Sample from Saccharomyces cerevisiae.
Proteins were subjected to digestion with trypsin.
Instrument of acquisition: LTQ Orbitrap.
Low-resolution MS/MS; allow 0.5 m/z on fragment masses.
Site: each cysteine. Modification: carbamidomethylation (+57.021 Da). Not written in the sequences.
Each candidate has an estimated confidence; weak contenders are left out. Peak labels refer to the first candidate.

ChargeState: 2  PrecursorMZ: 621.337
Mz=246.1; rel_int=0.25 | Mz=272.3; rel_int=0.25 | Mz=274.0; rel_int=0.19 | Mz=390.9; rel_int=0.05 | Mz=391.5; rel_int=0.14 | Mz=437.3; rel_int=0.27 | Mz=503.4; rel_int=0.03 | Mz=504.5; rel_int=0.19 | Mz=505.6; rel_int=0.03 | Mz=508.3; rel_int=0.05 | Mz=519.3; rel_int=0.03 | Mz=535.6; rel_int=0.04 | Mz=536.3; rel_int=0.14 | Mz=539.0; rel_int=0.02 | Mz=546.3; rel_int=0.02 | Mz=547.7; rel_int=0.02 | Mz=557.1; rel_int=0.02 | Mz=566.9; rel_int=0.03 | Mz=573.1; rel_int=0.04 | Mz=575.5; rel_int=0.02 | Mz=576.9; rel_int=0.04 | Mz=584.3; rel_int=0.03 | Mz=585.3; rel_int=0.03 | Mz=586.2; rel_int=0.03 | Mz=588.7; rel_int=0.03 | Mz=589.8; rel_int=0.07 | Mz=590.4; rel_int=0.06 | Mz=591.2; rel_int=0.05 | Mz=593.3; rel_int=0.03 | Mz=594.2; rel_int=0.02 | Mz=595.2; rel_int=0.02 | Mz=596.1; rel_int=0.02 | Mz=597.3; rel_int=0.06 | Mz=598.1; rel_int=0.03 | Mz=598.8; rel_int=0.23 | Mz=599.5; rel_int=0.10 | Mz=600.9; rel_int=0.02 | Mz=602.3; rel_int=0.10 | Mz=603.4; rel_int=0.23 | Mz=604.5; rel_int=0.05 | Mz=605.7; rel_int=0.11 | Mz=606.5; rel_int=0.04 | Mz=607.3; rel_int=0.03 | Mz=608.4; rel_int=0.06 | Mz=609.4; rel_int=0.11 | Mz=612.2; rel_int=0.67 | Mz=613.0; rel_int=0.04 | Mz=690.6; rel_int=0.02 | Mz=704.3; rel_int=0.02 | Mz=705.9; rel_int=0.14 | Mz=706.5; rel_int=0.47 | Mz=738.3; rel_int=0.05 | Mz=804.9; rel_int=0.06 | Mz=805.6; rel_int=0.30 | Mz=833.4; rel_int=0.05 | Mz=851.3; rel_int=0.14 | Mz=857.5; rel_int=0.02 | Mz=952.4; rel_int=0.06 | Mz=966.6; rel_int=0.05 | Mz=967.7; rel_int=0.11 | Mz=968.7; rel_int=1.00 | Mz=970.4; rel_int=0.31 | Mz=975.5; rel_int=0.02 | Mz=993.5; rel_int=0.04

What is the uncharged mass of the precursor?
Computed: 1240.659 Da. Method: (m/z − 1.00728) × 2.

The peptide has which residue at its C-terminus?
Arginine (R)

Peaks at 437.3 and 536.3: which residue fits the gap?
Delta = 99.0; match: valine (V) (residue mass 99.1).

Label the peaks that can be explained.
y3 391.5
y4 504.5
y6 706.5
y7 805.6
y8 968.7
b3 437.3
b4 536.3
b7-H2O 833.4
a2 246.1
a4 508.3
precursor-H2O^2+ 612.2
y4 M+1 505.6

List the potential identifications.
CIYVSDILPR(+6.02)
Match confidence: high

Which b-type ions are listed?
b3 and b4.

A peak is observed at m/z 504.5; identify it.
m/z 504.5 is assigned as y4, that is, the last 4 residues (ILPR), charge 1+.

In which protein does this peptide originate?
Alpha-1,2-mannosyltransferase MNN2 (MNN2, P38069), residues 227 to 236.

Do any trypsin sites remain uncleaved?
It has none.